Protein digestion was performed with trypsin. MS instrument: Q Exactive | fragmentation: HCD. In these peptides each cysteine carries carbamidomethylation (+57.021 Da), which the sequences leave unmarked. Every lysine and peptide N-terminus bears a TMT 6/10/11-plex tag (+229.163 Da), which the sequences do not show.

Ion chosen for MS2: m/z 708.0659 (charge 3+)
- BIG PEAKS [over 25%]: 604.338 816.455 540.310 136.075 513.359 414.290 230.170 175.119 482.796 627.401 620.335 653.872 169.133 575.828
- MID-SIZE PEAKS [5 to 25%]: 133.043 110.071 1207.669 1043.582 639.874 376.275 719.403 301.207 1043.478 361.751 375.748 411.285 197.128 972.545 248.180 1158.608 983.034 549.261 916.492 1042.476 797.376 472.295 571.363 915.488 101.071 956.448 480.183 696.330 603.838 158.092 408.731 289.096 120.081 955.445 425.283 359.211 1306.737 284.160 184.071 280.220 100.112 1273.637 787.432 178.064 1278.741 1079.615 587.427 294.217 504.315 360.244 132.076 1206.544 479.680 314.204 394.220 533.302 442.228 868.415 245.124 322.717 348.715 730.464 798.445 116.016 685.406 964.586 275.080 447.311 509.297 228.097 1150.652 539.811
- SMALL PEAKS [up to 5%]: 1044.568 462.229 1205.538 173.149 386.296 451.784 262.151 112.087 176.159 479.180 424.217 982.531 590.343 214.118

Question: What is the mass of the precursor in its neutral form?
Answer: Take the m/z, subtract 1.00728, multiply what remains by 3, and you get 2121.176 Da.

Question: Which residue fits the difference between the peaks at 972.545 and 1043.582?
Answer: Gap 71.037: alanine (A), residue mass 71.037.

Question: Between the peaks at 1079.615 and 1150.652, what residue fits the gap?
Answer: The residue matching the gap of 71.037 is alanine (A), residue mass 71.037.

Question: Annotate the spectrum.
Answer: 175.119 y1 | 262.151 y2 | 533.302 y5 | 620.335 y6 | 719.403 y7 | 816.455 y8 | 408.731 y8^2 | 972.545 y10 | 1043.582 y11 | 1158.608 y12 | 1273.637 y13 | 587.427 b1 | 294.217 b1^2 | 375.748 b2^2 | 425.283 b3^2 | 964.586 b4 | 482.796 b4^2 | 1079.615 b5 | 540.310 b5^2 | 1150.652 b6 | 575.828 b6^2 | 1207.669 b7 | 604.338 b7^2 | 1306.737 b8 | 653.872 b8^2 | 158.092 y1-NH3 | 245.124 y2-NH3 | 798.445 y8-H2O | 1278.741 a8 | 169.133 int(VP-CO) | 197.128 int(VP) | 284.160 int(PVS) | 442.228 int(PVSSA) | 112.087 imm(R-NH3) | 136.075 imm(Y) | 230.170 cleaved tag

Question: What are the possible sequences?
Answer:
* KYVDDAGVPVSSAISR: 99%
Further peaks fit a co-eluting peptide: ALVNCQYSSATFSTGER (3+, m/z 707.35): 414.290 b2 | 462.229 y4 | 513.359 b3 | 549.261 y5 | 627.401 b4 | 696.330 y6 | 787.432 b5 | 797.376 y7 | 868.415 y8 | 915.488 b6 | 955.445 y9 | 1042.476 y10 | 1205.538 y11